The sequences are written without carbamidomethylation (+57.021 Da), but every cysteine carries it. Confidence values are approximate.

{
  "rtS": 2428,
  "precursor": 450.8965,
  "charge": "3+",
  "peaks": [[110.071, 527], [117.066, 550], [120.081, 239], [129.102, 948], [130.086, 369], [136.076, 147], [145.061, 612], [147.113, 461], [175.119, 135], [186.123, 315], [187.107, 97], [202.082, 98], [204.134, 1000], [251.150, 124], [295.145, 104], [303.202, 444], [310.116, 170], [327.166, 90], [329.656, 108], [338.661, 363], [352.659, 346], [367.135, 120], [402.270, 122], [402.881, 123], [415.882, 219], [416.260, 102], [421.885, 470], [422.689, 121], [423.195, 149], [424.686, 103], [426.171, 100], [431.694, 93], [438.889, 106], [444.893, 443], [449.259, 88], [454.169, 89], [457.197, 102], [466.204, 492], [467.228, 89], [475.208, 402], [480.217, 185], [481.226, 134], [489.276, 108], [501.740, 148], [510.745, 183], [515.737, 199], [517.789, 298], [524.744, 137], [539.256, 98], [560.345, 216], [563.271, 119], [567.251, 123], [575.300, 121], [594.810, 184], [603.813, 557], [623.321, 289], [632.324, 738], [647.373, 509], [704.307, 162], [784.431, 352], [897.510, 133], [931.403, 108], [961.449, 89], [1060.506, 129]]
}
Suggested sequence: SGGDHLHSGTVVGK
Match confidence: confident
Other possibilities: -
PTMs: none | Elemental formula: C56H91N19O20 | Share of listed intensity explained: 81% | Bonds covered: 13 of 13 | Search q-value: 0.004 | From protein: Ribulose bisphosphate carboxylase large chain (cbbL, A0A944M9Q7) | Location: 313-326 | Precursor neutral mass: 1349.668 Da | Cleavage: one end was not made by the enzyme
Explained peaks: y1 at 147.113; y2 at 204.134; y3 at 303.202; y4 at 402.270; y6 at 560.345; y7 at 647.373; y8 at 784.431; y9 at 897.510; y9++ at 449.259; y10++ at 517.789; y11++ at 575.300; y12++ at 603.813; y12+++ at 402.881; y13++ at 632.324; y13+++ at 421.885; b2 at 145.061; b3 at 202.082; b5 at 454.169; b6 at 567.251; b7 at 704.307; b7++ at 352.659; b9++ at 424.686; b10++ at 475.208; b11++ at 524.744; y1-H2O at 129.102; y1-NH3 at 130.086; y2-H2O at 186.123; y2-NH3 at 187.107; y12-H2O++ at 594.810; y13-H2O++ at 623.321; b10-H2O at 931.403; b10-H2O++ at 466.204; b11-H2O++ at 515.737; a2 at 117.066; a5 at 426.171; a6 at 539.256; prec-H2O+++ at 444.893; int HL at 251.150; int GDH at 310.116; int GGDH at 367.135; int GDHL at 423.195; immonium H at 110.071

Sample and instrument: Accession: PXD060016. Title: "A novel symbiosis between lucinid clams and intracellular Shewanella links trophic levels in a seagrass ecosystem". Recorded for this sample: organism: Loripes orbiculatus with symbionts (Candidatus Thiodiazotropha taylori, Shewanella sp.); material: gill tissue; setting: intertidal seagrass sediment. The enzyme used for digestion was trypsin. How were the spectra acquired? On Q Exactive HF, using HCD.